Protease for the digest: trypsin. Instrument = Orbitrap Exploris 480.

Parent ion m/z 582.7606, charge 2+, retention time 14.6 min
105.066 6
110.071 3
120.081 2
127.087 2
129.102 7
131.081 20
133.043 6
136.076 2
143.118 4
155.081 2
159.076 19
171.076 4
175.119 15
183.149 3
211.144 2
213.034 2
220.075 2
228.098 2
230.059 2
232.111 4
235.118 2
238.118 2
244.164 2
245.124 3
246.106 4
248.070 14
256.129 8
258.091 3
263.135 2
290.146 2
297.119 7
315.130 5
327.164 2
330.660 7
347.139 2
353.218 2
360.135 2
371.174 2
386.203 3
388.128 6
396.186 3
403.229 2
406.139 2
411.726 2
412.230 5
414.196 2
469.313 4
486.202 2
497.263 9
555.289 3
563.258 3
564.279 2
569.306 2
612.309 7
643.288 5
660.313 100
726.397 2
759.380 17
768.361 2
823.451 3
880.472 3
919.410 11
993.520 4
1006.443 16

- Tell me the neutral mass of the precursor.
  1163.507 Da, the result of (m/z minus 1.00728) times 2.

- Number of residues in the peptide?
  10 amino acid residues.

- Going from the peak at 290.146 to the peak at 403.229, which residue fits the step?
  Gap: 113.083 | Match: leucine or isoleucine (L/I) | Residue mass: 113.084

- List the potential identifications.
  SASC[Carbamidomethyl]VPC[Carbamidomethyl]IDR 99%

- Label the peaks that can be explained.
  660.313 y5; 131.081 a2; 159.076 b2; 759.380 y6; 1006.443 y8; 175.119 y1; 248.070 int(SC[Carbamidomethyl]); 919.410 y7; 330.660 y5++; 388.128 b4-H2O; 133.043 Imm-C(cam); 643.288 y5-NH3; 246.106 b3; 258.091 int(PC[Carbamidomethyl]); 563.258 y4; 386.203 y3-NH3; 406.139 b4; 228.098 b3-H2O; 347.139 int(SC[Carbamidomethyl]V); 220.075 int(SC[Carbamidomethyl]-CO); 230.059 int(SC[Carbamidomethyl]-H2O); 403.229 y3; 371.174 int(PC[Carbamidomethyl]I); 290.146 y2; 486.202 int(PC[Carbamidomethyl]ID)

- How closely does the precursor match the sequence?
  From the calculated m/z, 582.7604, an error of +0.3 ppm follows.